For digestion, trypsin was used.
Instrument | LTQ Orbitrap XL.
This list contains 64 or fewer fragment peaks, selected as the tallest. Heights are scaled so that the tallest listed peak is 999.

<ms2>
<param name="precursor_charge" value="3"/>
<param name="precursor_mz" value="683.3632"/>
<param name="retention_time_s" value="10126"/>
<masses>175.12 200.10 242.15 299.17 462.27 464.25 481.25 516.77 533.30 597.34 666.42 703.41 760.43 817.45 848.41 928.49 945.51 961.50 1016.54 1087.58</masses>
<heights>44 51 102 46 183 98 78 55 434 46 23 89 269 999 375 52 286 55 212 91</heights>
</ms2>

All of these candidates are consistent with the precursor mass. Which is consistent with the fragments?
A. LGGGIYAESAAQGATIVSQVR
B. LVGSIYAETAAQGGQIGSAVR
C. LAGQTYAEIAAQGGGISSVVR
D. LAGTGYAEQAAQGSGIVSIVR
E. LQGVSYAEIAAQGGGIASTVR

E, peptide LQGVSYAEIAAQGGGIASTVR.

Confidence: very strong
Peak labels: 175.12: y1; 200.10: internal-AQ; 242.15: b2; 299.17: b3; 462.27: y4; 464.25: y10-H2O^2; 533.30: y5; 703.41: y7; 760.43: y8; 817.45: y9; 848.41: b8; 928.49: y10-NH3; 945.51: y10; 961.50: b9; 1016.54: y11; 1087.58: y12